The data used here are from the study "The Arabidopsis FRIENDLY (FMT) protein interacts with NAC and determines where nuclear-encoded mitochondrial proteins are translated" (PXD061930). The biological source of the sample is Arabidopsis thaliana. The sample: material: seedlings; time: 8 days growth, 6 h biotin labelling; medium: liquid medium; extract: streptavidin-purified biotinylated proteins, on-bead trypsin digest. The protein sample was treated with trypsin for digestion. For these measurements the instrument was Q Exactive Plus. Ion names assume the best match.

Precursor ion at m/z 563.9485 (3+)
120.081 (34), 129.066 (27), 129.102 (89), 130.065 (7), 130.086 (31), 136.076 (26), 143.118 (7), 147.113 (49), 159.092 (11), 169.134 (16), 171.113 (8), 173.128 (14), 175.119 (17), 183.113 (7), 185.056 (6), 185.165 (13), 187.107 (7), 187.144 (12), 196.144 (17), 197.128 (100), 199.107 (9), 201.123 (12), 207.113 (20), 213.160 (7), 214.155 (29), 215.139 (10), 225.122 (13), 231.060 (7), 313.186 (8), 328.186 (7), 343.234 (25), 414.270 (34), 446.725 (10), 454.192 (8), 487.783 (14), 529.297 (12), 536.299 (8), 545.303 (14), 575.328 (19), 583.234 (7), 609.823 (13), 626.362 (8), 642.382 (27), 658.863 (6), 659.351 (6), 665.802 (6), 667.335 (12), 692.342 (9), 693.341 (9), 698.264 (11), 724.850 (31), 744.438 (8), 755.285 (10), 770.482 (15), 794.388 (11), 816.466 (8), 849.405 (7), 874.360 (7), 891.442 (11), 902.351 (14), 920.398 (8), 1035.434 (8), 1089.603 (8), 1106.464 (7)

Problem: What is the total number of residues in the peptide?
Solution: Residue count: 15.

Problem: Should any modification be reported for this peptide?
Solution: No, none.

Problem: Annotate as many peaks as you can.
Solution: [(147.11, "y1"), (343.23, "y3"), (414.27, "y4"), (529.30, "y5"), (642.38, "y6"), (770.48, "y7"), (487.78, "y9 2+"), (1089.60, "y10"), (545.30, "y10 2+"), (609.82, "y11 2+"), (667.34, "y12 2+"), (724.85, "y13 2+"), (129.10, "y1-H2O"), (130.09, "y1-NH3"), (313.19, "y6-NH3 2+"), (536.30, "y10-H2O 2+"), (225.12, "b2-NH3"), (454.19, "b4-H2O"), (583.23, "b5-H2O"), (698.26, "b6-H2O"), (755.29, "b7-H2O"), (902.35, "b8-H2O"), (665.80, "b12-NH3 2+"), (214.16, "a2"), (169.13, "internal PV-CO"), (197.13, "internal PV"), (231.06, "internal DD"), (120.08, "imm(F)")]

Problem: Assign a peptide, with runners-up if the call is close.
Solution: QIDDEDGFKLDAPVK
Estimated confidence: 99%

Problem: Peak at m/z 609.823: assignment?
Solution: The peak at m/z 609.823 belongs to y11 2+, i.e. the last 11 residues (EDGFKLDAPVK), charge 2+.